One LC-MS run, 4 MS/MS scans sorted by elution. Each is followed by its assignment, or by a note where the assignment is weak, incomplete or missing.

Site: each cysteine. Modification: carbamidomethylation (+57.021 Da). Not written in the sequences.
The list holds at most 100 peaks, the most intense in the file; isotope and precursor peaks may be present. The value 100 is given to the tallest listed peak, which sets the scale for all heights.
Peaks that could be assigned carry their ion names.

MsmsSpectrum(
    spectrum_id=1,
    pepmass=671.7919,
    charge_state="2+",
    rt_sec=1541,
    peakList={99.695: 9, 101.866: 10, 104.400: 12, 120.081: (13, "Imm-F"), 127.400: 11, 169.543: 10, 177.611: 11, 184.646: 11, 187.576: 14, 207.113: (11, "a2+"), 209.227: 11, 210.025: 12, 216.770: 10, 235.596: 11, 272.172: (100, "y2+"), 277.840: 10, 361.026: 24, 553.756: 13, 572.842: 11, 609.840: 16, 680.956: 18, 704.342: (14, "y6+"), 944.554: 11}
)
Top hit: FSEGAM(+15.99)VAM(+15.99)DPR
P(correct): 0.60
Next best: other (prob. 0.40)

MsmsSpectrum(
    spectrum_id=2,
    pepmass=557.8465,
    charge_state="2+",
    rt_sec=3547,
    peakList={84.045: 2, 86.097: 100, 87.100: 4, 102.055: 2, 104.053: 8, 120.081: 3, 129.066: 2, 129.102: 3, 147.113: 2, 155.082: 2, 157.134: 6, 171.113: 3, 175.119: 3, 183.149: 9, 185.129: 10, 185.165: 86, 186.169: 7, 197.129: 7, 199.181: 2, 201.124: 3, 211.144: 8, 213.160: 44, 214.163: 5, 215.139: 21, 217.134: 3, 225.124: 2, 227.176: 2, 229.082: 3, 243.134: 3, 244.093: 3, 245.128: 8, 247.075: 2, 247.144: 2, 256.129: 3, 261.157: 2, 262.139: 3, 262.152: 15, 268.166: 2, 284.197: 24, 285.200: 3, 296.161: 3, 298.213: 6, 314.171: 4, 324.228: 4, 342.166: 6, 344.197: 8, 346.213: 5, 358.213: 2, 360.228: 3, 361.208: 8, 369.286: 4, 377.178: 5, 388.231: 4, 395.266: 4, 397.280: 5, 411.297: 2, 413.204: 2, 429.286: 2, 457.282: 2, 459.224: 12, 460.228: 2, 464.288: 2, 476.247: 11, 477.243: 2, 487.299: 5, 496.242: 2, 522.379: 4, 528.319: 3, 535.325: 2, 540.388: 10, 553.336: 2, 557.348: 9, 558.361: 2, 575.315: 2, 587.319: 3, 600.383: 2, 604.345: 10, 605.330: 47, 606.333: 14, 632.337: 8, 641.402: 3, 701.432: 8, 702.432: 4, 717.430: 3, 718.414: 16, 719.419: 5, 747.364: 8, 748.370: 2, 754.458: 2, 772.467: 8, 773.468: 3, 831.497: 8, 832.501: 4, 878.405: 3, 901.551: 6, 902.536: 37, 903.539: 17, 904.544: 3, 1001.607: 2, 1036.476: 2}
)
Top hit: not identified
Some peaks fit a peptide that may have been co-isolated: EIPIIASAMDGVVDSR, charge 3, m/z 558.29; its peaks: 175.119 is y1+, 243.134 is b2+, 262.152 is y2+, 377.178 is y3+, 476.247 is y4+, 575.315 is y5+, 632.337 is y6+, 747.364 is y7+, 878.405 is y8+, 1036.476 is y10+

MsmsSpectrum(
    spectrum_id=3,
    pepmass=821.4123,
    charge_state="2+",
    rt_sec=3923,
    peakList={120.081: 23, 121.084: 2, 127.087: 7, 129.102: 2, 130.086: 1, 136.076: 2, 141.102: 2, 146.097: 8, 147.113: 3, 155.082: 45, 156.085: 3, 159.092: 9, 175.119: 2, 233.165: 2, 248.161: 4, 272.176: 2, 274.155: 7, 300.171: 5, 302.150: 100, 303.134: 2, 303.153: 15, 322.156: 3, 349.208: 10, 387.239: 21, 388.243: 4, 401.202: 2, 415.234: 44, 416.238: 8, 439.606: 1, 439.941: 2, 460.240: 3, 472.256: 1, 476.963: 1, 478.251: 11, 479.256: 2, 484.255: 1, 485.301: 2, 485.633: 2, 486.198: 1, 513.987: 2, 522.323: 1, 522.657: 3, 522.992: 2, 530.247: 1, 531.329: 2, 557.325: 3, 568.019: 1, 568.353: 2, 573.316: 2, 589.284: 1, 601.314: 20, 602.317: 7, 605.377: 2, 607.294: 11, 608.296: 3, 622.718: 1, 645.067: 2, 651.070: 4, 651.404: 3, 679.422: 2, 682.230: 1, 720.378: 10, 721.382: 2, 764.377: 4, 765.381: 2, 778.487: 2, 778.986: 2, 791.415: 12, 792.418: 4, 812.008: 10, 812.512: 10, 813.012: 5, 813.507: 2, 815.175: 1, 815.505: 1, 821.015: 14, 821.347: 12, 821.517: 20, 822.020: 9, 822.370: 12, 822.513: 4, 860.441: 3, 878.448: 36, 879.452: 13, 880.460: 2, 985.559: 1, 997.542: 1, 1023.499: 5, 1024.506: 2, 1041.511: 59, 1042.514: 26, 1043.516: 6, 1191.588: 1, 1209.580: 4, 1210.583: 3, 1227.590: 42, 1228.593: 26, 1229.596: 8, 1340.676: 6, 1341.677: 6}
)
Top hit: no peptide assigned

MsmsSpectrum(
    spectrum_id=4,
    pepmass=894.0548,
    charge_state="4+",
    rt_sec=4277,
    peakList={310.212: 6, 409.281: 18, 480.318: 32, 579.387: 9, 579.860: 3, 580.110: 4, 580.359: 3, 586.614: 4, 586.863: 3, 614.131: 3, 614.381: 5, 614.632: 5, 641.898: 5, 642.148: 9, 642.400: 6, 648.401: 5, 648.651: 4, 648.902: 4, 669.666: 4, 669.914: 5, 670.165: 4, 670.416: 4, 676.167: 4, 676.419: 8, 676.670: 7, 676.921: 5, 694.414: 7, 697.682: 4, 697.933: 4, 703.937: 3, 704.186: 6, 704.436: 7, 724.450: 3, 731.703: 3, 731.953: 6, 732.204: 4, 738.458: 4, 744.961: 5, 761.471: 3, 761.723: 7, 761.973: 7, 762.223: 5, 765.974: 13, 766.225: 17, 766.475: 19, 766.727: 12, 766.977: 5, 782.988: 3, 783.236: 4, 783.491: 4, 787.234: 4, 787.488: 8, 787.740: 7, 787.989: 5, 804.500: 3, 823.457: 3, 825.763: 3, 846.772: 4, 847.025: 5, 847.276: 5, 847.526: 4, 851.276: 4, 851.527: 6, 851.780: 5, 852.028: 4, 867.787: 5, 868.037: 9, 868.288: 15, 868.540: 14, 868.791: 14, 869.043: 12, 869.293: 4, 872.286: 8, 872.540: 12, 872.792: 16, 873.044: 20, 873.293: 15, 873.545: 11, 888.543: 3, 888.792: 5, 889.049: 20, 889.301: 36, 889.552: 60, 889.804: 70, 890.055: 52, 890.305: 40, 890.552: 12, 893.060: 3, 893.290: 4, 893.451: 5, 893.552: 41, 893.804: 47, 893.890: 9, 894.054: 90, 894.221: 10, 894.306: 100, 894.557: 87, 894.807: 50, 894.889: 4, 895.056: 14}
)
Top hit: unknown

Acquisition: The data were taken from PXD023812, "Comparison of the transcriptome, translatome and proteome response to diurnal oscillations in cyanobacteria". Taxonomy: Synechocystis sp. PCC 6803 substr. GT-I. Conditions of this sample: strain: PCC 6803 substrain GT-I; material: cells; medium: BG-11; setting: turbidostat photobioreactor, artificial day-night light regime, 7% CO2. The peptides result from digestion with trypsin. Instrument: Q Exactive HF (fragmentation by HCD).